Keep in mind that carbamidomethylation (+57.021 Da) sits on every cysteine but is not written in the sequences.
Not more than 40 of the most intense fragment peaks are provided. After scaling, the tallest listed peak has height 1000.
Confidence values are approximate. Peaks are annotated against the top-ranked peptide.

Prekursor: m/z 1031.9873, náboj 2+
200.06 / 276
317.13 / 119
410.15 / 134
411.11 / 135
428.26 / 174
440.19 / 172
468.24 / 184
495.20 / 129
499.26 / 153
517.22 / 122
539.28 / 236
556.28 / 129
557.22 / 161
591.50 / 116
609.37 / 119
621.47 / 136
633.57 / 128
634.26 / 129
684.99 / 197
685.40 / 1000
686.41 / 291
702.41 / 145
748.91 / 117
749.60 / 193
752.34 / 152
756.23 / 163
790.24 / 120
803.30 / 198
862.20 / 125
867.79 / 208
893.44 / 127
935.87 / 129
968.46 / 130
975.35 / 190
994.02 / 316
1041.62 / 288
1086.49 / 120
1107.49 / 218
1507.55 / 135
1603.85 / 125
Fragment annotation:
ion	m/z
y(3)	317.13
y(5)	517.22
y(7)	685.40
y(11)	1107.49
y(15)	1507.55
y(17)(2+)	867.79
b(3)	200.06
b(6)	556.28
y(5)-H2O	499.26
b(6)-NH3	539.28
b(7)-H2O or y(12)-H2O(2+)	609.37
y(7) M+1	686.41
Call: GAAENIASNQGYSDPAEAAVK
P(correct): 90%
Molecular formula: C86H135N25O34
Monoisotopic mass: 2061.9603 Da
Precursor mass error: -0.1 ppm
Intensity explained: 40%
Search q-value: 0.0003

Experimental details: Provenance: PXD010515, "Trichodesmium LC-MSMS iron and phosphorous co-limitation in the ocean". In terms of species, the sample is from Trichodesmium erythraeum IMS101. Protease for the digest: trypsin. Instrument = Orbitrap Fusion. Fragment tolerance: 0.5 m/z.